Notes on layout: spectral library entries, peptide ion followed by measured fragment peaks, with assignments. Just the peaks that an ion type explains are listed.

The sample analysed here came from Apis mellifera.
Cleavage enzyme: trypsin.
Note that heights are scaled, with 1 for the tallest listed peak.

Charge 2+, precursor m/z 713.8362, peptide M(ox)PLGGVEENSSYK
* 70.063 : 0.35 imm. P
* 130.089 : 0.20 y1-NH3+
* 136.076 : 0.31 imm. Y
* 147.113 : 0.64 y1+
* 181.097 : 0.90 b2-CH4SO+
* 217.095 : 0.16 a2+
* 245.096 : 0.48 b2+
* 310.176 : 0.19 y2+
* 358.178 : 0.28 b3+
* 571.288 : 0.14 b6+
* 598.274 : 0.15 y5+
* 681.835 : 0.30 precursor-CH4SO++
* 704.837 : 0.44 precursor-H2O++
* 727.330 : 0.41 y6+
* 856.367 : 1.00 y7+
* 955.433 : 0.11 y8+
* 1012.457 : 0.12 y9+
* 1069.479 : 0.77 y10+
* 1182.549 : 0.18 y11+
Certainty: probable

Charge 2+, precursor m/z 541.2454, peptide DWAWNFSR
* 159.094 : 0.34 imm. W
* 175.120 : 0.15 y1+
* 230.124 : 0.07 int(WA-CO)
* 245.129 : 0.08 y2-NH3+
* 258.123 : 0.08 int(WA)
* 262.148 : 0.12 y2+
* 274.118 : 0.96 a2+
* 284.103 : 0.27 b2-H2O+
* 302.114 : 0.36 b2+
* 346.660 : 0.03 y5-NH3++
* 372.167 : 0.06 int(AWN)
* 373.151 : 0.06 b3+
* 392.196 : 0.03 y3-NH3+
* 409.221 : 0.11 y3+
* 505.247 : 0.03 y4-H2O+
* 506.236 : 0.10 y4-NH3+
* 523.264 : 0.30 y4+
* 692.318 : 0.10 y5-NH3+
* 709.342 : 0.64 y5+
* 762.368 : 0.03 y6-H2O+
* 780.376 : 1.00 y6+
Certainty: secure

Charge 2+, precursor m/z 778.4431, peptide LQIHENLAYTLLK
* 86.098 : 1.00 imm. L/I
* 110.072 : 0.17 imm. H
* 129.102 : 0.19 y1-H2O+
* 130.085 : 0.45 y1-NH3+
* 136.078 : 0.24 imm. Y
* 147.111 : 0.31 y1+
* 225.120 : 0.16 b2-NH3+
* 242.151 : 0.47 b2+
* 260.195 : 0.41 y2+
* 373.285 : 0.05 y3+
* 416.225 : 0.05 b7-NH3++
* 474.332 : 0.10 y4+
* 492.282 : 0.07 b4+
* 494.242 : 0.06 int(IHEN)
* 583.298 : 0.06 b10-H2O++
* 583.803 : 0.12 b10-NH3++
* 592.303 : 0.07 b10++
* 601.330 : 0.55 y10++
* 621.338 : 0.10 b5+
* 637.388 : 0.11 y5+
* 657.862 : 0.26 y11++
* 708.439 : 0.08 y6+
* 712.914 : 0.06 y12-H2O++
* 713.385 : 0.06 y12-NH3++
* 735.381 : 0.07 b6+
* 820.470 : 0.05 a7+
* 821.541 : 0.07 y7+
* 848.468 : 0.17 b7+
* 891.499 : 0.06 a8+
* 918.531 : 0.06 y8-NH3+
* 919.483 : 0.16 b8+
* 935.547 : 0.14 y8+
* 1064.589 : 0.23 y9+
* 1082.564 : 0.10 b9+
* 1165.590 : 0.08 b10-H2O+
* 1183.617 : 0.08 b10+
* 1184.612 : 0.09 y10-NH3+
* 1201.651 : 0.19 y10+
* 1314.752 : 0.07 y11+
Certainty: secure

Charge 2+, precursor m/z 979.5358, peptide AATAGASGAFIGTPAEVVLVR
* 74.060 : 0.08 imm. T
* 115.084 : 0.07 a2+
* 175.121 : 0.38 y1+
* 226.121 : 0.11 b3-H2O+
* 244.133 : 0.12 b3+
* 274.185 : 0.14 y2+
* 297.152 : 0.09 b4-H2O+
* 354.177 : 0.27 b5-H2O+
* 372.186 : 0.09 b5+
* 425.217 : 0.28 b6-H2O+
* 443.232 : 0.15 b6+
* 512.246 : 0.21 b7-H2O+
* 569.268 : 0.22 b8-H2O+
* 587.258 : 0.11 b8+
* 640.300 : 0.28 b9-H2O+
* 658.313 : 0.20 b9+
* 714.442 : 0.08 y6+
* 787.375 : 0.11 b10-H2O+
* 882.538 : 0.38 y8+
* 900.446 : 0.11 b11-H2O+
* 918.455 : 0.10 b11+
* 983.586 : 0.25 y9+
* 1022.600 : 0.10 y10-H2O+
* 1040.613 : 1.00 y10+
* 1153.693 : 0.48 y11+
* 1282.771 : 0.07 y12-H2O+
* 1300.765 : 0.40 y12+
* 1371.807 : 0.08 y13+
* 1428.821 : 0.35 y14+
* 1515.842 : 0.27 y15+
* 1643.885 : 0.07 y17+
Certainty: secure

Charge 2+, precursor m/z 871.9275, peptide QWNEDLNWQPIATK
* 70.064 : 0.08 imm. P
* 86.097 : 0.16 imm. L/I
* 87.053 : 0.05 imm. N
* 129.103 : 0.09 y1-H2O+
* 147.112 : 0.13 y1+
* 159.091 : 0.17 imm. W
* 183.148 : 0.12 int(PI-CO)
* 211.143 : 0.07 int(PI)
* 226.085 : 0.08 int(NE-H2O)
* 230.152 : 0.05 y2-H2O+
* 244.090 : 0.10 int(NE)
* 248.160 : 0.20 y2+
* 287.151 : 0.28 a2+
* 297.131 : 0.09 b2-H2O+
* 298.119 : 0.19 b2-NH3+
* 315.144 : 0.12 b2+
* 319.197 : 0.38 y3+
* 359.116 : 0.09 int(NED)
* 383.227 : 0.06 int(PIAT)
* 411.182 : 0.05 b3-H2O+
* 429.184 : 0.07 b3+
* 432.276 : 0.05 y4+
* 472.202 : 0.09 int(NEDL)
* 529.332 : 1.00 y5+
* 540.225 : 0.07 b4-H2O+
* 655.243 : 0.08 b5-H2O+
* 656.230 : 0.10 b5-NH3+
* 768.324 : 0.08 b6-H2O+
* 862.927 : 0.20 precursor-H2O++
* 863.415 : 0.11 precursor-NH3++
* 882.375 : 0.07 b7-H2O+
* 883.365 : 0.06 b7-NH3+
* 957.510 : 0.13 y8+
* 1069.445 : 0.05 b8-NH3+
* 1070.592 : 0.11 y9+
* 1185.619 : 0.13 y10+
* 1314.660 : 0.05 y11+
* 1428.714 : 0.15 y12+
Certainty: secure

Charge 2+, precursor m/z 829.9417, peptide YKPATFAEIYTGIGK
* 70.065 : 0.26 imm. P
* 84.081 : 0.11 imm. K-NH3
* 129.100 : 1.00 y1-H2O+
* 130.085 : 0.11 y1-NH3+
* 136.077 : 0.14 imm. Y
* 252.137 : 0.06 int(PAT-H2O)
* 270.143 : 0.18 int(PAT)
* 275.147 : 0.04 b2-NH3+
* 292.163 : 0.29 b2+
* 374.232 : 0.11 y4+
* 389.220 : 0.04 b3+
* 475.284 : 0.08 y5+
* 488.241 : 0.06 int(PATFA)
* 617.293 : 0.08 int(PATFAE)
* 675.352 : 0.06 y13-H2O++
* 675.875 : 0.05 y13-NH3++
* 684.382 : 0.16 y13++
* 748.432 : 0.04 y14++
* 880.461 : 0.04 y8+
* 1098.608 : 0.07 y10+
* 1199.592 : 0.05 y11+
* 1367.708 : 0.28 y13+
Certainty: secure